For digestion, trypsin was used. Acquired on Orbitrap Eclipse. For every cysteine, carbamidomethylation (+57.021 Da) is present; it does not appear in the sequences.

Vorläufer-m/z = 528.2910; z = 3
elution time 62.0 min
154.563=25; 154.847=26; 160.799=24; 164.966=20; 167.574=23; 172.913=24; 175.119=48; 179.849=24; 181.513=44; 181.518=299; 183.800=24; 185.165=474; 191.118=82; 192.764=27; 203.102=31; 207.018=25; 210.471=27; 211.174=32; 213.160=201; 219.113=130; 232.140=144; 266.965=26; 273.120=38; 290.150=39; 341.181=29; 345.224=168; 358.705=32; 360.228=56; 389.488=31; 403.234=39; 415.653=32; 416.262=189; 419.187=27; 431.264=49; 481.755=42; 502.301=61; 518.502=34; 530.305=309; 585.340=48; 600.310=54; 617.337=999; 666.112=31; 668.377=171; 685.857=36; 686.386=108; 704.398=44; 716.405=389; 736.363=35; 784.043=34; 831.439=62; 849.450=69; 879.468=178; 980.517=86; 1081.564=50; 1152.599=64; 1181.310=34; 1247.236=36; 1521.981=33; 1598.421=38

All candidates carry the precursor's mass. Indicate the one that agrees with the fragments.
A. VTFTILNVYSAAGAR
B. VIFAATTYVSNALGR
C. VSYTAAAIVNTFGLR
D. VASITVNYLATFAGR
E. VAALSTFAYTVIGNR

B

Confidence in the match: 0.99
Fragment annotation: 617.337 (y6), 185.165 (a2), 716.405 (y7), 530.305 (y5), 213.160 (b2), 416.262 (y4), 879.468 (y8), 345.224 (y3), 232.140 (y2), 219.113 (internal FA), 686.386 (b7-H2O), 980.517 (y9), 191.118 (internal FA-CO), 849.450 (b8-H2O), 1152.599 (y11), 502.301 (b5), 360.228 (b3), 600.310 (y6-NH3), 1081.564 (y10), 431.264 (b4), 585.340 (b6-H2O), 175.119 (y1), 704.398 (b7), 481.755 (y9-H2O^2), 290.150 (internal FAA), 403.234 (internal IFAA), 273.120 (internal SNA), 685.857 (y13^2), 358.705 (y7^2), 203.102 (internal TT)